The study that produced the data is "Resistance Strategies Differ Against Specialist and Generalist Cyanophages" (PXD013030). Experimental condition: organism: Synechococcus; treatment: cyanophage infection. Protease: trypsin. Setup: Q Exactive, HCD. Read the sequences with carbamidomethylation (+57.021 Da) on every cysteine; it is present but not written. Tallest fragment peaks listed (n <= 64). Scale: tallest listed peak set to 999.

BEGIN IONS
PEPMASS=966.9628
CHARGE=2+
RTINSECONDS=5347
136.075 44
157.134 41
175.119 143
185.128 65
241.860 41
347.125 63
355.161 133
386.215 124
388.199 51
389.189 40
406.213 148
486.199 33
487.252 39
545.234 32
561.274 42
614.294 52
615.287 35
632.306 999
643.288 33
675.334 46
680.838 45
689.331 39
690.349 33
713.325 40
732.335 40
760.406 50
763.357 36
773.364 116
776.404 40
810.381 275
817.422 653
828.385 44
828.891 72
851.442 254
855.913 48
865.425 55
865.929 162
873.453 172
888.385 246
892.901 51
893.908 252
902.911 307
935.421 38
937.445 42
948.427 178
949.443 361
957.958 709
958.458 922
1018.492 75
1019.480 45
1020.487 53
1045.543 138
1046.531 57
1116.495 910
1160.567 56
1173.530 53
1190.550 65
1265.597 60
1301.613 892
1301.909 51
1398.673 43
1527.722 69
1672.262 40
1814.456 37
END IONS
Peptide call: AIEMGRDDLDGKPEQMK, probability 0.99
Modifications: none
Elemental formula: C79H133N23O29S2
Monoisotopic mass: 1931.9081 Da
Mass error: +1.5 ppm
Share of listed intensity explained: 70%
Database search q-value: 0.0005
Neutral mass: 1931.911 Da
Peak assignments: 406.213 (y3+), 632.306 (y5+), 760.406 (y6+), 817.422 (y7+), 1045.543 (y9+), 1160.567 (y10+), 810.381 (y14++), 185.128 (b2+), 773.364 (b7+), 888.385 (b8+), 1116.495 (b10+), 1173.530 (b11+), 1301.613 (b12+), 1398.673 (b13+), 1527.722 (b14+), 828.385 (b15++), 893.908 (b16++), 388.199 (y3-H2O+), 389.189 (y3-NH3+), 614.294 (y5-H2O+), 615.287 (y5-NH3+), 157.134 (a2+), 957.958 (precursor-H2O++), 958.458 (precursor-NH3++), 355.161 (int PEQ), 486.199 (int PEQM), 828.891 (b15++ iso1)